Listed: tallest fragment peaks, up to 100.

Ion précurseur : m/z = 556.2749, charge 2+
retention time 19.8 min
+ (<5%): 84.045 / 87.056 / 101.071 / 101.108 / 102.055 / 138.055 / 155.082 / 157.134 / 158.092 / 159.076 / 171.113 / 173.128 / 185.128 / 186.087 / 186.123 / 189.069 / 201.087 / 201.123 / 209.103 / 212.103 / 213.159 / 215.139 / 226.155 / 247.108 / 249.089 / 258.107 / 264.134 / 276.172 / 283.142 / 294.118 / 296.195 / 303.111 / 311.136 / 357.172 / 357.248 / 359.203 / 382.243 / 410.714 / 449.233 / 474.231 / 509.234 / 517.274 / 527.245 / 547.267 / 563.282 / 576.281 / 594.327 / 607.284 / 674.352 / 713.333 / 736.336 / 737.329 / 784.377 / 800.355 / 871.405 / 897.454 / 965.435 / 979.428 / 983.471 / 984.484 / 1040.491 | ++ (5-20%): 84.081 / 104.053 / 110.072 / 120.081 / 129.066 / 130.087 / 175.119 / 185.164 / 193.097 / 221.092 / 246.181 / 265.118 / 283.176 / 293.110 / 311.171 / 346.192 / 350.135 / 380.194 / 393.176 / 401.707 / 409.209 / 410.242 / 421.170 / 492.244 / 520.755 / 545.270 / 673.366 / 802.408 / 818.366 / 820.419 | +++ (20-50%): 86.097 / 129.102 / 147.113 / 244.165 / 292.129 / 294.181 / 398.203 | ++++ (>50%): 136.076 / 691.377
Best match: AGYEPGKDFK, 99%
Mass error: +0.6 ppm
Intensity explained: 71%
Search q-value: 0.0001
Residues the ladder does not order: G6-K7
Interpreted peaks: 147.113: y1; 294.181: y2; 409.209: y3; 594.327: y5; 691.377: y6; 346.192: y6(2+); 820.419: y7; 410.714: y7(2+); 492.244: y8(2+); 520.755: y9(2+); 129.066: b2; 292.129: b3; 421.170: b4; 818.366: b8; 965.435: b9; 129.102: y1-H2O; 130.087: y1-NH3; 276.172: y2-H2O; 673.366: y6-H2O; 674.352: y6-NH3; 802.408: y7-H2O; 401.707: y7-H2O(2+); 800.355: b8-H2O; 101.071: a2; 264.134: a3; 393.176: a4; 547.267: precursor-H2O(2+); 155.082: int(PG); 186.123: int(GK); 193.097: int(GY-CO); 221.092: int(GY); 265.118: int(YE-CO); 283.176: int(PGK); 293.110: int(YE); 350.135: int(GYE); 398.203: int(PGKD); 545.270: int(PGKDF); 84.045: immonium E-H2O; 84.081: immonium K-NH3; 101.108: immonium K; 102.055: immonium E; 120.081: immonium F; 136.076: immonium Y

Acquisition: Protease for the digest: trypsin.